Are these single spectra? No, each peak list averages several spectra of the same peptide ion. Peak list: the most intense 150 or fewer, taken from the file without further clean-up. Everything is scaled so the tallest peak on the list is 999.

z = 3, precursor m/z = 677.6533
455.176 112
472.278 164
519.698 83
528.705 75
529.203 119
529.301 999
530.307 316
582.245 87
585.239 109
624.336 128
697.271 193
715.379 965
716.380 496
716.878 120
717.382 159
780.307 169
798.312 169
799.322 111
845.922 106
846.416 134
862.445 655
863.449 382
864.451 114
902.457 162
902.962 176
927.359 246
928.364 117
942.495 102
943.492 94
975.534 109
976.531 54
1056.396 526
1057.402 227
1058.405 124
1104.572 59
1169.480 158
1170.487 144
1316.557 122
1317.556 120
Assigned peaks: 472.278 y4+ | 529.301 y5+ | 715.379 y6+ | 862.445 y7+ | 975.534 y8+ | 1104.572 y9+ | 582.245 b5+ | 697.271 b6+ | 798.312 b7+ | 927.359 b8+ | 1056.396 b9+ | 528.705 b9++ | 1169.480 b10+ | 585.239 b10++ | 1316.557 b11+ | 455.176 b8-H2O++ | 519.698 b9-H2O++ | 530.307 y5+ iso1 | 716.380 y6+ iso1 | 717.382 y6+ iso2 | 799.322 b7+ iso1 | 863.449 y7+ iso1 | 864.451 y7+ iso2 | 928.364 b8+ iso1 | 976.531 y8+ iso1 | 1057.402 b9+ iso1 | 1058.405 b9+ iso2 | 1170.487 b10+ iso1 | 1317.556 b11+ iso1
Ranking:
1. HDLTDDTEELFWGSPIR [firm]
Mods: none
Chemical formula: C90H131N23O31
Explained intensity: 85%
Backbone bonds with an ion: 9 of 16
Order taken from the database: H1-D5, S14-R17

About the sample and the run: The sample was prepared from Zea mays. Fragmentation | CID.